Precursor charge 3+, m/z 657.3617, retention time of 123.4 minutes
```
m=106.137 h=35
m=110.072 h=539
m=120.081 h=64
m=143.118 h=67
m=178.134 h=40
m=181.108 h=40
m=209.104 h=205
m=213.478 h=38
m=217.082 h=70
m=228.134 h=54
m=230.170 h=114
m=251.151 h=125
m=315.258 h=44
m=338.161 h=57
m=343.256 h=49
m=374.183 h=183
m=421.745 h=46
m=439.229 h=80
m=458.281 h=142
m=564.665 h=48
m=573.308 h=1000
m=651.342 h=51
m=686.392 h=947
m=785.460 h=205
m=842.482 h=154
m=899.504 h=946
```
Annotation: 374.183 y3 | 343.256 b1 | 458.281 b2 | 573.308 b3 | 686.392 b4 | 785.460 b5 | 842.482 b6 | 899.504 b7 | 315.258 a1 | 181.108 int HA-CO | 209.104 int HA | 217.082 int SE | 228.134 int GGL | 251.151 int LH | 110.072 immonium H | 120.081 immonium F | 230.170 cleaved tag
Likeliest peptide: (tmt)-IDDLVGGLAALSELHAF
ID confidence: very strong, 99%
Calculated mass: 1969.0723 Da
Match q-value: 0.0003
Neutral mass: 1969.063 Da
Order not shown by the fragments: L8-L14, H15-F17

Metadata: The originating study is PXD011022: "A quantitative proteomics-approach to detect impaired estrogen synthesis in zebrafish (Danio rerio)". Derived from Danio rerio. Experimental condition: material: testis; time: 21 days exposure. Protein digestion was performed with trypsin. Data acquired on Q Exactive.